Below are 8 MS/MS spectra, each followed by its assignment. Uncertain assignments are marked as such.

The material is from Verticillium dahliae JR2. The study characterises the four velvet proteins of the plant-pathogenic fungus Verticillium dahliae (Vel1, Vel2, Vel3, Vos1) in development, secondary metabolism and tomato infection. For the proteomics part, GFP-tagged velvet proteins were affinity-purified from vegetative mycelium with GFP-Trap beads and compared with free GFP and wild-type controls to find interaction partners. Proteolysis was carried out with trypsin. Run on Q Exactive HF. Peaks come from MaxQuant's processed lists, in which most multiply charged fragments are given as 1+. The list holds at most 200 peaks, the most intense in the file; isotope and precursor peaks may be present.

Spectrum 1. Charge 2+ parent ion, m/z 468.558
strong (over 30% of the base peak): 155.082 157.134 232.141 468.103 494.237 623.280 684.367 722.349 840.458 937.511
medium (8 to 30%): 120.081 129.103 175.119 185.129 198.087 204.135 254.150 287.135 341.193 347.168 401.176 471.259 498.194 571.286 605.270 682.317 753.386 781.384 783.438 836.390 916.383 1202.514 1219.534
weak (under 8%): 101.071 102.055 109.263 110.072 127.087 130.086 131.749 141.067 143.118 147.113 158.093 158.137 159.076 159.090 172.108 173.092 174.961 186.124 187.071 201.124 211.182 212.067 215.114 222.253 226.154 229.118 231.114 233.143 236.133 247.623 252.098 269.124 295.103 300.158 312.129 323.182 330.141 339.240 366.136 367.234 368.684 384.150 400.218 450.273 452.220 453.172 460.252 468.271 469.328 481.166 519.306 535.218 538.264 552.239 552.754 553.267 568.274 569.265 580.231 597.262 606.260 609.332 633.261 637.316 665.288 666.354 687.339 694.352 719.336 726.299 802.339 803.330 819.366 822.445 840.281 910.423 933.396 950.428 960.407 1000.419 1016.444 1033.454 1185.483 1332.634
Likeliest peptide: not identified

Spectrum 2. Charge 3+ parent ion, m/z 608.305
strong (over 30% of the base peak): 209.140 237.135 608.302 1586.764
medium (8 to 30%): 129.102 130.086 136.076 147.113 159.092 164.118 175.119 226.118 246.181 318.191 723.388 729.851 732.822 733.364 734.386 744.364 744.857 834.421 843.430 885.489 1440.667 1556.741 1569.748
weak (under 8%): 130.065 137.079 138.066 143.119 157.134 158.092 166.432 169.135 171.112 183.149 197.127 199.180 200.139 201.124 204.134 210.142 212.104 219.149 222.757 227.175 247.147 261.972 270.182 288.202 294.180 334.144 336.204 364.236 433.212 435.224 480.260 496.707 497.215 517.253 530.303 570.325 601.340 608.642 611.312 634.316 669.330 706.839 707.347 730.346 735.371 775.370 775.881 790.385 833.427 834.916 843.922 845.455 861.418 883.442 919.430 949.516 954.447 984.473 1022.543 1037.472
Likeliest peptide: HVVDAEEYARRHNAR, 60%
Marked peaks:
- 136.076: immonium Y
- 137.079: immonium Y+i
- 158.092: y_1-NH3
- 175.119: y_1
- 209.140: a_2
- 210.142: a_2+i
- 226.118: b_4^2
- 237.135: b_2
- 318.191: b_3-H2O
- 336.204: b_3
- 744.364: y_12^2
- 834.421: y_14-H2O^2
- 834.916: y_14-H2O^2+i
- 843.430: y_14^2
- 1569.748: y_13-NH3
- 1586.764: y_13

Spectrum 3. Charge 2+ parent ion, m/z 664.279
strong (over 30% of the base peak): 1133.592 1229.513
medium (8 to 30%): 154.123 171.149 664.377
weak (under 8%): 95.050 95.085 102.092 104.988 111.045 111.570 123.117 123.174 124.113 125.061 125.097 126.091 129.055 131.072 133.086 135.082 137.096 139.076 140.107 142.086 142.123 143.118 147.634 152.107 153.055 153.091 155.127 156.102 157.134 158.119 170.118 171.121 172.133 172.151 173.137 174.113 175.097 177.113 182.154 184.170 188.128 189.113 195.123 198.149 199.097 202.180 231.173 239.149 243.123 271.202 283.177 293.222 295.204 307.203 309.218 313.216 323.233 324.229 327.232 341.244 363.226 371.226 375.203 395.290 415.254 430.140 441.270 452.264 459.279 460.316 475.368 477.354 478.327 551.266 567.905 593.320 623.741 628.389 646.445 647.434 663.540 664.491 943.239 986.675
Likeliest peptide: unassigned

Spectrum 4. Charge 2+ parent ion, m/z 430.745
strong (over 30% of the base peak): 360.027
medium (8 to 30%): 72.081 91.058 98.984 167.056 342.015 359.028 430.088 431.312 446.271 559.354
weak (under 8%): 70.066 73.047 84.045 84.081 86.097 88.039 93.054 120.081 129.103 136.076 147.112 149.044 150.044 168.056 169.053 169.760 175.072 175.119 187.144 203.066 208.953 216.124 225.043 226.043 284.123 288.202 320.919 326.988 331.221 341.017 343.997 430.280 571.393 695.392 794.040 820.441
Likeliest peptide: no reliable match

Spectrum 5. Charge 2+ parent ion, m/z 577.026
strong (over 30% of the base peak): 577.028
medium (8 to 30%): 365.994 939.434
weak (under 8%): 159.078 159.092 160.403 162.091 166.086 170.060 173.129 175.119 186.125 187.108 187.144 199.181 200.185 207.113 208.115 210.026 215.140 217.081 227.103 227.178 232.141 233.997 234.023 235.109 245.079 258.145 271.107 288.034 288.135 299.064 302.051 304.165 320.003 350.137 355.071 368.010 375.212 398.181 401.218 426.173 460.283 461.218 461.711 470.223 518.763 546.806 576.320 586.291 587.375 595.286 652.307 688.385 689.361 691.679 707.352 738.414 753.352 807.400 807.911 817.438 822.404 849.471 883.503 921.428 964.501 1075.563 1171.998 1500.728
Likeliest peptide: no peptide assigned

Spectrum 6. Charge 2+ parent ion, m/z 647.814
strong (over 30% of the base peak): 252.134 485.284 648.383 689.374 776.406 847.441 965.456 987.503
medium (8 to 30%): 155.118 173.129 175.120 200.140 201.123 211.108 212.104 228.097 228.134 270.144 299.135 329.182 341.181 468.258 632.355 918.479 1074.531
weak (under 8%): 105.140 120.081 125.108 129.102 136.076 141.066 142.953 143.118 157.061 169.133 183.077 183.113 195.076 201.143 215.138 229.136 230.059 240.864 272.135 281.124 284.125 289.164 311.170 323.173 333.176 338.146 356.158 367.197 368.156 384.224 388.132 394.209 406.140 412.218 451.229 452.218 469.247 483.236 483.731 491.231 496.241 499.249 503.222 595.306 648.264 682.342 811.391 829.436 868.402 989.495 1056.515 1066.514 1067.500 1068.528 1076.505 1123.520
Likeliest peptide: not identified

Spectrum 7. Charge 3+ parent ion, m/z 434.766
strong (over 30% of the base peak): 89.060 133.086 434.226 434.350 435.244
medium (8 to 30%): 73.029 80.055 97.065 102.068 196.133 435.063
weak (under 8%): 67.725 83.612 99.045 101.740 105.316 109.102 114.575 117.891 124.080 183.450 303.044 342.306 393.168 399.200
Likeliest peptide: unknown

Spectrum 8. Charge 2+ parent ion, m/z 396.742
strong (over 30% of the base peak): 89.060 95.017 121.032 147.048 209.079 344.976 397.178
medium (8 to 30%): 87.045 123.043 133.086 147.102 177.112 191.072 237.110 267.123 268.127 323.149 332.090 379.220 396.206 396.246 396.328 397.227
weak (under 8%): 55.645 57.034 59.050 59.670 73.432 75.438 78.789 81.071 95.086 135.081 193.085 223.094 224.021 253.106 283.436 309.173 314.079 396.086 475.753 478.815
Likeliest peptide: unidentified